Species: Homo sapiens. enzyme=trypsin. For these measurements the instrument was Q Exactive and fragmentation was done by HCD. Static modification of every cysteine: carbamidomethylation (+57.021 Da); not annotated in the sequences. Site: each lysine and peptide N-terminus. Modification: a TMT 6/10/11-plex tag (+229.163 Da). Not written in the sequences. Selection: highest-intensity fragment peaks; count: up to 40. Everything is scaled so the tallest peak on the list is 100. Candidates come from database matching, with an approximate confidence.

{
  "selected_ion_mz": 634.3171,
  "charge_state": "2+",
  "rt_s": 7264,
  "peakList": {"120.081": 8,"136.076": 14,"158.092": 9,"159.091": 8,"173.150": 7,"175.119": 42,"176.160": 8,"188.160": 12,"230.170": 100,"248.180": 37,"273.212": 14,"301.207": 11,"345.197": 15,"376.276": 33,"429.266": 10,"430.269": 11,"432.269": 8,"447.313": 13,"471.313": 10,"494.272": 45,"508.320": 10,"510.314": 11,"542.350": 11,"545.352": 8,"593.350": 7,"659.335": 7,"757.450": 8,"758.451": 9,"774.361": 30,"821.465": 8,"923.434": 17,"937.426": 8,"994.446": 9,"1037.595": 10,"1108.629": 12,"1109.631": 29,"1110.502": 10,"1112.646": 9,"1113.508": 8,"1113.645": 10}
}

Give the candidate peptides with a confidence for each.
N[Deamidated]WQDYGVR
Assignment confidence: 99%

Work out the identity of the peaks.
175.119 = y1; 494.272 = y4; 923.434 = y7; 345.197 = b1; 659.335 = b3; 774.361 = b4; 937.426 = b5; 994.446 = b6; 158.092 = y1-NH3; 136.076 = imm(Y); 159.091 = imm(W); 230.170 = intact tag

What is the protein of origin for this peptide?
Marginal zone B- and B1-cell-specific protein (MZB1, Q8WU39), residues 98 to 105.